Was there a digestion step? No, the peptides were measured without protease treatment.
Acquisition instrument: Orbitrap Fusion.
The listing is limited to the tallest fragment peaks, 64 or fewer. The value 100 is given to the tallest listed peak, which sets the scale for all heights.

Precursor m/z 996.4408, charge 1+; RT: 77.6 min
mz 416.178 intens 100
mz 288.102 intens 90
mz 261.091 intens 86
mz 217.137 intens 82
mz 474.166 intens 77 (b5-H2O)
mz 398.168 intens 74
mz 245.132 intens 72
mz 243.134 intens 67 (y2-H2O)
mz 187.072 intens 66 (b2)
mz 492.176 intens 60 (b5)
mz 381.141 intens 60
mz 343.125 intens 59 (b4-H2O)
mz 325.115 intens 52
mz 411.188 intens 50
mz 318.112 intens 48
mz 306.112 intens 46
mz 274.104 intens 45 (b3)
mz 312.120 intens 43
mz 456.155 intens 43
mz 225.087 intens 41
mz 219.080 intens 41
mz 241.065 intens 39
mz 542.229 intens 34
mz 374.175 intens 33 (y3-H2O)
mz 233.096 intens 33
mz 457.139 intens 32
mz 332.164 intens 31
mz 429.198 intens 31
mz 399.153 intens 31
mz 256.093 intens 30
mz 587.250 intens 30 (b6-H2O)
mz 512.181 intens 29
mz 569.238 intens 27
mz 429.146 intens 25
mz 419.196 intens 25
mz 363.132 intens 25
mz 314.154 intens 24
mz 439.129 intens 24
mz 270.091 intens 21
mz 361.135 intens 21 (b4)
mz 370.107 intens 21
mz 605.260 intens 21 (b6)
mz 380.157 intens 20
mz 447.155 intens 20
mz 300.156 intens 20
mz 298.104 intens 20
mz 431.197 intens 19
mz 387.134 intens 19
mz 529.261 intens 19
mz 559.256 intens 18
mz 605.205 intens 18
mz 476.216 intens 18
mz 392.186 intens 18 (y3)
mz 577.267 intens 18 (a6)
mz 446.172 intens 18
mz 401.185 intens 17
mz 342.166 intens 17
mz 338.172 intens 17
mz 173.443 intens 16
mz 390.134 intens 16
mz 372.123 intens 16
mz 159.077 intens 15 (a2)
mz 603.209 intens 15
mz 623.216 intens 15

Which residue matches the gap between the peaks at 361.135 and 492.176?
The gap comes to 131.041. The residue that fits is methionine (M), residue mass 131.040.

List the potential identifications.
GESSMIMEI 99%

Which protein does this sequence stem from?
F-box only protein 21 (FBXO21, O94952), residues 247 to 255.

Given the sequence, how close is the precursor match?
By calculation the m/z is 996.4376, which means an error of +3.2 ppm.

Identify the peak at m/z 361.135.
The signal at m/z 361.135 is annotated b4: the first 4 residues (GESS), charge 1+.

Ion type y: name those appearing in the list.
y3.